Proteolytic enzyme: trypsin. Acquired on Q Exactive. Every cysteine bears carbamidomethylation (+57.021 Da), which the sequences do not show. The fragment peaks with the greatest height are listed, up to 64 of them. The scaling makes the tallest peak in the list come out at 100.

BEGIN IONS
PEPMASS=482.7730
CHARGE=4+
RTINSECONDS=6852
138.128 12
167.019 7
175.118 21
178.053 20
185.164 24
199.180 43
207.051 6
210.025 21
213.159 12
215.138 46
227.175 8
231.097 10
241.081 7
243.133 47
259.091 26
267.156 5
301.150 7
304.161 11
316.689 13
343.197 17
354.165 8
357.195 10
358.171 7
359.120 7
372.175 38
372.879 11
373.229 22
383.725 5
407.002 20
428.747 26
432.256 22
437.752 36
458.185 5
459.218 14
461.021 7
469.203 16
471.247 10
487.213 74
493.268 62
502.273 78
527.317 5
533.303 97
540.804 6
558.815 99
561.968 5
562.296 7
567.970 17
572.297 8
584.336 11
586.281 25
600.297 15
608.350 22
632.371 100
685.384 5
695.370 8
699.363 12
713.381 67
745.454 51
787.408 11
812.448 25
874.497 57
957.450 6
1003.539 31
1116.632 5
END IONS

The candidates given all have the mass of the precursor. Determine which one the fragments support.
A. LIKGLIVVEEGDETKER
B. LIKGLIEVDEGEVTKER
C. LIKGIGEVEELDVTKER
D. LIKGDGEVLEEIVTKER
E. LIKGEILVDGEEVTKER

D
Matched fragment ions of the b and y series: 8 for A, 11 for B, 10 for C, 25 for D and 11 for E.

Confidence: 0.99
Annotation:
175.12  y1
185.16  internal-VL-CO
199.18  a2
213.16  internal-VL
215.14  internal-LE-CO
227.18  b2
231.10  internal-EE-CO
241.08  internal-EE-H2O
243.13  internal-LE
259.09  internal-EE
267.16  y4 2+
301.15  internal-KGD
304.16  y2
316.69  y5 2+
354.17  internal-LEE-H2O
357.20  b7 2+
358.17  internal-KGDG
359.12  internal-GDGE
372.18  internal-LEE
372.88  y9 3+
373.23  y6 2+
428.75  y7-H2O 2+
432.26  y3
437.75  y7 2+
471.25  internal-EVLE
493.27  y8-H2O 2+
502.27  y8 2+
527.32  b5
533.30  y4
558.82  y9 2+
567.97  y15 3+
584.34  b6
608.35  y10 2+
632.37  y5
685.38  a7
695.37  b7-H2O
713.38  b7
745.45  y6
787.41  y14 2+
812.45  b8
874.50  y7
1003.54  y8
1116.63  y9